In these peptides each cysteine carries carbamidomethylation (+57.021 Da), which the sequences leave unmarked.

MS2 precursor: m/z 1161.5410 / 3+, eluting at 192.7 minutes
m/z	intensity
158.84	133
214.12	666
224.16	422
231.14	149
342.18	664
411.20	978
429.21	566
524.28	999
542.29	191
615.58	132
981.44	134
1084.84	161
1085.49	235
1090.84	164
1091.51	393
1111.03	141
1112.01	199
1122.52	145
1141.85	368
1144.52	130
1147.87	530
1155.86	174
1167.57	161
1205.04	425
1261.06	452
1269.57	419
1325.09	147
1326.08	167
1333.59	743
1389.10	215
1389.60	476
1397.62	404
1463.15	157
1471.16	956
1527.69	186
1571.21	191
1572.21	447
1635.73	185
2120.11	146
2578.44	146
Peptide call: [Carbamyl]-GLQSIFQEQGMAESVHTWQDHGYLATYTNK
Probability: 90%
PTMs: carbamylation on the N-terminus
Formula: C153H224N42O50S
Monoisotopic mass: 3481.5997 Da
Precursor mass error: +0.4 ppm
From protein: Spermine synthase (SMS, P52788)
Organism: Homo sapiens
Observed mass: 3481.601 Da
Stretches of unproven order: G1-L2, E8-Q9, G10-M11, A12-D20, H21-K30
What each peak is:
  214.12 b2
  342.18 b3
  411.20 b4-H2O
  429.21 b4
  524.28 b5-H2O
  542.29 b5
  1111.03 y19++
  1155.86 prec-NH3+++
  1167.57 y10
  1205.04 y21++
  1325.09 y23-NH3++
  1333.59 y23++
  1389.10 y24-NH3++
  1389.60 y24-NH3++ isotope
  1397.62 y24++
  1471.16 y25++
  1527.69 y26++
  1571.21 y27++

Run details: Sample organism: Homo sapiens. Experimental condition: material: cells; strain: 143B.TK- and its rho0 derivative (mixed); method: SILAC labelling, Q Exactive; silac mix: rho0 cells versus parental 143B.TK- cells; fraction: pH 4. The digesting enzyme was trypsin. Ions fragmented via HCD.